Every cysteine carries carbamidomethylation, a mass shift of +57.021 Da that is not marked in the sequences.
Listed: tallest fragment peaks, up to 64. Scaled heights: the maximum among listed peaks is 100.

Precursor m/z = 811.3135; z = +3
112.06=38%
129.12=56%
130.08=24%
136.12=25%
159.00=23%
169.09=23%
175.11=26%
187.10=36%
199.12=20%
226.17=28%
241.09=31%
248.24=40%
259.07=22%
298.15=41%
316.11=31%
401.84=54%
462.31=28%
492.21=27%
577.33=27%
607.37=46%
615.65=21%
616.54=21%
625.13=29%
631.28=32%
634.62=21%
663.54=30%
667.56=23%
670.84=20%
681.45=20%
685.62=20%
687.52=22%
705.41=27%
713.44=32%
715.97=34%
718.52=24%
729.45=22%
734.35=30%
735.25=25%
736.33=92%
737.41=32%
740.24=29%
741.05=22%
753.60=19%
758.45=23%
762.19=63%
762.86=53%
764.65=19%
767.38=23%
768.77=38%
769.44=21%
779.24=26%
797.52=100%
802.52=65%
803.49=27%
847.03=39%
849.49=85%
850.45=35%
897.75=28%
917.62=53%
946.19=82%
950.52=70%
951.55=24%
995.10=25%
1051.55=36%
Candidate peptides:
- S[+79.9663]DGVKESS[+79.9663]ESTNTTIEDEDTK - very low
- S[+79.9663]DGVKESSES[+79.9663]TNTTIEDEDTK - very low
- S[+79.9663]DGVKES[+79.9663]SESTNTTIEDEDTK - very low
- SDGVKES[+79.9663]SES[+79.9663]TNTTIEDEDTK - very low
Peak annotations under the best match: 129.12 -> y1-H2O, 248.24 -> y2, 492.21 -> y4, 607.37 -> y5, 634.62 -> b11++, 736.33 -> y6, 737.41 -> y6 isotope, 849.49 -> y7, 850.45 -> y7 isotope, 950.52 -> y8, 951.55 -> y8 isotope, 1051.55 -> y9

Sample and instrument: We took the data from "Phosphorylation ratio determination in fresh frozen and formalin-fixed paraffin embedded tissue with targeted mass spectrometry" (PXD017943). The sample derives from Homo sapiens. Conditions of this sample: material: fresh frozen brain tissue; clinical group: normal brain. Recorded on Orbitrap Fusion Lumos. Fragment masses are of low resolution, good to about 0.5 m/z.